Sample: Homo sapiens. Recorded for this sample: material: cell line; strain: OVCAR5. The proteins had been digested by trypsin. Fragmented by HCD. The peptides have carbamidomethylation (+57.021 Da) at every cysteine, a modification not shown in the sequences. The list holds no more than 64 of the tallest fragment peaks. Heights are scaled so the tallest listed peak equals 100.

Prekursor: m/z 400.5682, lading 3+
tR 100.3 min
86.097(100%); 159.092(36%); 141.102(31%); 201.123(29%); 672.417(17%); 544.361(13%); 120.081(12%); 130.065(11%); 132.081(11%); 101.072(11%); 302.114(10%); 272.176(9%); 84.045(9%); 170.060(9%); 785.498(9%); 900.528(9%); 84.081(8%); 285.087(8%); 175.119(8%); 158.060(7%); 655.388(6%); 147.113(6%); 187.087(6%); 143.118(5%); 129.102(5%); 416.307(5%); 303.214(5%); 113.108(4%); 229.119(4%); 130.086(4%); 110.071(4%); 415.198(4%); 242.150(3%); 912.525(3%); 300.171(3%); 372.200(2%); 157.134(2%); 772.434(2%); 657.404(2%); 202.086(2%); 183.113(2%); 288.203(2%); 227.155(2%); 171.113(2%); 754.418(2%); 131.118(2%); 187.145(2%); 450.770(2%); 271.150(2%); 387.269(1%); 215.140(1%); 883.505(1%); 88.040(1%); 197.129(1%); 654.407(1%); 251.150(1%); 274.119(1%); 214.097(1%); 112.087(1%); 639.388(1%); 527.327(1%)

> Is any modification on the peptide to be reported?
None.

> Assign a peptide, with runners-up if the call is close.
1. LWDLQQLRK | 0.99

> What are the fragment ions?
147.113 is y1 +K, 303.214 is y2 +R, 544.361 is y4 +QL, 672.417 is y5 +Q, 785.498 is y6 +L, 900.528 is y7 +D, 450.770 is y7²⁺, 300.171 is b2 +LW, 415.198 is b3 +D, 129.102 is y1-H2O, 130.086 is y1-NH3, 527.327 is y4-NH3, 655.388 is y5-NH3, 883.505 is y7-NH3, 272.176 is a2, 201.123 is int DL-CO, 229.119 is int DL, 242.150 is int LQ, 274.119 is int WD-CO, 302.114 is int WD, 84.045 is imm(Q-NH3), 84.081 is imm(K-NH3), 86.097 is imm(L/I), 88.040 is imm(D), 101.072 is imm(Q), 112.087 is imm(R-NH3), 159.092 is imm(W)

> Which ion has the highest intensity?
The peak at m/z 86.097 comes from imm(L/I), that is, the immonium ion of leucine or isoleucine.

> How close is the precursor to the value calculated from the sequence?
+0.4 ppm, based on a calculated m/z of 400.5680.

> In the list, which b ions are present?
b2 and b3.

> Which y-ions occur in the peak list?
y1, y2, y4, y5, y6 and y7.